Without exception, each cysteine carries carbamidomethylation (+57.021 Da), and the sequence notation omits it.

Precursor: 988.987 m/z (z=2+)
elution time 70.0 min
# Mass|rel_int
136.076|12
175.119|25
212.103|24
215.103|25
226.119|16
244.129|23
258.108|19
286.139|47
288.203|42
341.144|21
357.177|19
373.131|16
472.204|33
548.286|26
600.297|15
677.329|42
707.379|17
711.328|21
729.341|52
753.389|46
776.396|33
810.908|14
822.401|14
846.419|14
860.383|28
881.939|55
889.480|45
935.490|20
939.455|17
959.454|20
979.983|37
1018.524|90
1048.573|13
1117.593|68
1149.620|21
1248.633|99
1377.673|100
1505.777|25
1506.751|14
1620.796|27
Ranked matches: {"VDAADKEMVELVEMEIR": "99%"}
Intensity explained: 86%
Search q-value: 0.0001
Protein: Elongation factor Tu (PSYICH_LOCUS1584, A0A9P0G7E2)
Protein's organism: Psylliodes chrysocephalus
Measured neutral mass: 1975.959 Da
Order not fixed by the main ion series: M14-E15
Explained peaks:
175.12 → y1
215.10 → b2
244.13 → int. DK
258.11 → int. DAA
286.14 → b3
288.20 → y2
357.18 → b4
472.20 → b5
548.29 → y4
600.30 → b6
677.33 → y5
711.33 → b7-H2O
729.34 → b7
753.39 → y12++
776.40 → y6
810.91 → y13++
846.42 → y14++
860.38 → b8
881.94 → y15++
889.48 → y7
939.46 → y16++
959.45 → b9
979.98 → p-H2O++
1018.52 → y8
1117.59 → y9
1248.63 → y10
1377.67 → y11
1505.78 → y12
1620.80 → y13

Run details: Sample source (organism): Psylliodes chrysocephalus. Recorded for this sample: material: whole body, adult females (pool of 4). The proteins were cleaved with trypsin. The peptide ions were fragmented by HCD; the mass spectrometer was Q Exactive.